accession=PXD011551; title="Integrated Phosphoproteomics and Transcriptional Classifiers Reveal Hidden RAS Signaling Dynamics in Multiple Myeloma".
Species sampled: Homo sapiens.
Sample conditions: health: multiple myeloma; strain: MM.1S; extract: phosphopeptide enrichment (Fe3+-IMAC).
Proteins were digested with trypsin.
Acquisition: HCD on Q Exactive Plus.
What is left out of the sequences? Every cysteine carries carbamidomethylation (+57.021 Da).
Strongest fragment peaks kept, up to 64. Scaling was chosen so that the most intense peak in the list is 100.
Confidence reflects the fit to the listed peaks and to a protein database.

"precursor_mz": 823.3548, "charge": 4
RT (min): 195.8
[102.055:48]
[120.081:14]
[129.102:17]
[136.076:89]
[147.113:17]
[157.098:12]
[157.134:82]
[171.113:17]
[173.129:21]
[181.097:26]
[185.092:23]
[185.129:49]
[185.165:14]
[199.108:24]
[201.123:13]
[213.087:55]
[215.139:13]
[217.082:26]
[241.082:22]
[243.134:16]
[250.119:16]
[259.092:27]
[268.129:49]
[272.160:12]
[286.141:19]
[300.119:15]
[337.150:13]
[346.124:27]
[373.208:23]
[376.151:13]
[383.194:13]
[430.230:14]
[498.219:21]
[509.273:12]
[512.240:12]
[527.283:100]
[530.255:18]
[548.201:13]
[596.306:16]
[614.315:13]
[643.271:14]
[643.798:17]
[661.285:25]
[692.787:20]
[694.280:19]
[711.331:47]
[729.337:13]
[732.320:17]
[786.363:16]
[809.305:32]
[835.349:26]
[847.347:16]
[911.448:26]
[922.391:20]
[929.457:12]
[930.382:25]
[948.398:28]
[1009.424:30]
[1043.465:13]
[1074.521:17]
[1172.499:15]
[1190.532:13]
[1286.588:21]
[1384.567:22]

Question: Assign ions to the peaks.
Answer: {"y1 +K": 147.11, "y3 +PE": 373.21, "y4 +G": 430.23, "y5 +P": 527.28, "y6 +S(+79.97)": 694.28, "y7 +D": 809.31, "y8 +L": 922.39, "y9 +S": 1009.42, "y12 +PDY": 1384.57, "y12^2": 692.79, "y15^2 +PTS": 835.35, "b2 +AL": 185.13, "b3 +S": 272.16, "b6 +EEM": 661.29, "b7 +A": 732.32, "b8 +D": 847.35, "b9 +T": 948.40, "b11 +LE": 1190.53, "y1-H2O": 129.10, "y5-H2O": 509.27, "y6-H3PO4": 596.31, "y7-H3PO4": 711.33, "y9-H3PO4": 911.45, "y12-H3PO4": 1286.59, "y12-H3PO4^2": 643.80, "y15-H3PO4^2": 786.36, "b4-H2O": 383.19, "b5-H2O": 512.24, "b6-H2O": 643.27, "b9-H2O": 930.38, "b10-H2O": 1043.47, "a2": 157.13, "internal-SP-CO": 157.10, "internal-PT-CO": 171.11, "internal-LS-CO": 173.13, "internal-PT-H2O": 181.10, "internal-SP": 185.09, "internal-PT": 199.11, "internal-LS": 201.12, "internal-PD": 213.09, "internal-TL": 215.14, "internal-SE": 217.08, "internal-EE-H2O": 241.08, "internal-LE": 243.13, "internal-EE": 259.09, "internal-SPT-H2O": 268.13, "internal-SPT": 286.14, "internal-SPD": 300.12, "internal-SEE": 346.12, "internal-PDY": 376.15, "internal-PTSPD": 498.22, "imm. E": 102.06, "imm. Y": 136.08}

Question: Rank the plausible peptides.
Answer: ALSEEMADTLEEGSASPTSPDYSLDS(+79.97)PGPEK [0.99]